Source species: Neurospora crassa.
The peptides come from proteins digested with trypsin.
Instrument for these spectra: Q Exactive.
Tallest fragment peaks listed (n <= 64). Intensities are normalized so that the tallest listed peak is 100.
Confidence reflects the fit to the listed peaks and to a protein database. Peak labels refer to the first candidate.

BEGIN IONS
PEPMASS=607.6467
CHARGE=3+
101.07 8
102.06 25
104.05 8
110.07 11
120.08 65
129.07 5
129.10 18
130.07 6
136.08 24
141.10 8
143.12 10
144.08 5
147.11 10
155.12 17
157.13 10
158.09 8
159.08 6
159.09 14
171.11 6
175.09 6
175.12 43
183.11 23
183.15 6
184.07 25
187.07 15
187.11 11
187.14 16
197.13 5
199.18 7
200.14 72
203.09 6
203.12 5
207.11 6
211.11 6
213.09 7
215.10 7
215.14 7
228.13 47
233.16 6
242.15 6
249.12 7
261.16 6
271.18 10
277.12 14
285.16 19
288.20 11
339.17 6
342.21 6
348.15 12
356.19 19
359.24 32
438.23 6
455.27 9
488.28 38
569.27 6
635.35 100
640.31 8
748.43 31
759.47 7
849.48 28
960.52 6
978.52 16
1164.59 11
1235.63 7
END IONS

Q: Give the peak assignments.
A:
101.07: int. GA-CO
102.06: immonium E
104.05: immonium M
120.08: immonium F
129.07: int. GA
143.12: int. LG-CO
158.09: y1-NH3
159.08: int. GE-CO
171.11: int. LG
175.09: int. MA-CO
175.12: y1
187.07: int. GE
187.14: int. TL-CO
197.13: int. TL-H2O
200.14: a2
203.09: int. MA
211.11: b2-NH3
215.14: int. TL
228.13: b2
233.16: int. LF-CO
242.15: int. LGA
249.12: int. FE-CO
261.16: int. LF
271.18: y2-NH3
277.12: int. FE
285.16: b3
288.20: y2
339.17: b4-NH3
342.21: y3-NH3
348.15: int. FEA
356.19: b4
359.24: y3
438.23: b5-NH3
455.27: b5
488.28: y4
569.27: b6-NH3
635.35: y5
640.31: b7-NH3
748.43: y6
849.48: y7
960.52: y8-H2O
978.52: y8
1164.59: y10
1235.63: y11

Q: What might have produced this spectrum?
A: NLGAVMAGEETLFEAIR
How sure: firm, 99%
Competing matches: none in contention

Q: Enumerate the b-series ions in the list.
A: b2, b3, b4 and b5.

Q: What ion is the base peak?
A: m/z 635.35: y5, the last 5 residues (FEAIR), charge 1+.

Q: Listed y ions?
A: y1, y2, y3, y4, y5, y6, y7, y8, y10 and y11.